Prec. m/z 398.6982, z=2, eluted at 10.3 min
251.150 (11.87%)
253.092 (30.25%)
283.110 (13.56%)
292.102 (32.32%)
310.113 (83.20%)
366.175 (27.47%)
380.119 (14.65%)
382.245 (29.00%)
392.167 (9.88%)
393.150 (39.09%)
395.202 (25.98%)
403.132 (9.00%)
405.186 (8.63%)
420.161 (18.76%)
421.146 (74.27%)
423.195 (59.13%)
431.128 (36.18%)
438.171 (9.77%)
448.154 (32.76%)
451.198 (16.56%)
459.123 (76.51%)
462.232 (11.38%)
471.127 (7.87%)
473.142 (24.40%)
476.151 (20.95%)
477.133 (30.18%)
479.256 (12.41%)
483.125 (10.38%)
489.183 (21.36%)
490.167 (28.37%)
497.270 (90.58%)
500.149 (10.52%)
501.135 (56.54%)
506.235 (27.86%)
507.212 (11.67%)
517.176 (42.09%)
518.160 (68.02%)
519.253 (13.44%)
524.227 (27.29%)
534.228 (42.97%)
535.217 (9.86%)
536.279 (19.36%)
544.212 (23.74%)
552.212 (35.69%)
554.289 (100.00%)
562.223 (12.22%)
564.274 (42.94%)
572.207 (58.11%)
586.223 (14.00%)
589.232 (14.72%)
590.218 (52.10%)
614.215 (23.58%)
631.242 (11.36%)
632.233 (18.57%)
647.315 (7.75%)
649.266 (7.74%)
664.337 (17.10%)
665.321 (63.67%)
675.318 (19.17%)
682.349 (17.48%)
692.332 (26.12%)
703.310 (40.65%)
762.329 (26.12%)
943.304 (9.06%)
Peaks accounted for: y(3) +HLL at 382.245; y(4) +D at 497.270; y(5) +G at 554.289; y(6) +Q at 682.349; b(5) at 552.212; y(4)-H2O at 479.256; y(5)-H2O at 536.279; y(6)-H2O at 664.337; y(6)-NH3 at 665.321; int GDH at 310.113; int DHL at 366.175; int GDHL at 423.195; int QGDH at 438.171
Putative peptide: NQGDHLL
P(correct): 0.99
Precursor mass error: -7.1 ppm
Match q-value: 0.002
Neutral mass: 795.382 Da
Termini: one end was not made by the enzyme
Stretches of unproven order: none

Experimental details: Digestion enzyme: trypsin. These spectra were measured on timsTOF Pro.